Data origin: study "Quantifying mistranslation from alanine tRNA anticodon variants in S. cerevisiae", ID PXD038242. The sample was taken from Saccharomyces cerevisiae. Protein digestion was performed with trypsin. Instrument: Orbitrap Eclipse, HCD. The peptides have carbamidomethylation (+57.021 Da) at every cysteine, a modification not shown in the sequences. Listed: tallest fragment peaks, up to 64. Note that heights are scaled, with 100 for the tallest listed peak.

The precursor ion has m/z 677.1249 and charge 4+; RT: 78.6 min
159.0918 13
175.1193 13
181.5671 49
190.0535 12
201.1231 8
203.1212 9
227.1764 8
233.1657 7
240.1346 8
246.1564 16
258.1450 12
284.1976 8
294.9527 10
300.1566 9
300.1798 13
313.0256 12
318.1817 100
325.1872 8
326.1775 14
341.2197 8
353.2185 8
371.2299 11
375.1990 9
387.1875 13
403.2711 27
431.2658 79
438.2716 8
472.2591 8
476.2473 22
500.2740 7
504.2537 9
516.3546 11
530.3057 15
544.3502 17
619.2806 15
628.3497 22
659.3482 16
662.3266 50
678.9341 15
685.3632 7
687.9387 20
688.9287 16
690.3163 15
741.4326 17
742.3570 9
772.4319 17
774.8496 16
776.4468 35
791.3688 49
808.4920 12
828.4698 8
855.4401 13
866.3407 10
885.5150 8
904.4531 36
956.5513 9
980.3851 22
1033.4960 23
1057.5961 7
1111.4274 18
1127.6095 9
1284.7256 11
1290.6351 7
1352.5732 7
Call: IK[Acetyl]SNPCLIGEPGIGK[Acetyl]TAIIEGVAQR 85%
Calculated monoisotopic mass: 2704.4582 Da
Precursor mass error: +4.5 ppm
Share of listed intensity explained: 18%
Bond coverage: 13 of 24
Protein: Heat shock protein 104 (HSP104, P31539)
Measured neutral mass: 2704.470 Da
Fragment ions: 175.1193 is y1, 530.3057 is y5, 659.3482 is y6, 772.4319 is y7, 885.5150 is y8, 956.5513 is y9, 1057.5961 is y10, 1284.7256 is y12, 776.4468 is y15(2+), 284.1976 is b2, 371.2299 is b3, 742.3570 is b6, 855.4401 is b7, 353.2185 is b3-18, 476.2473 is b8-17(2+)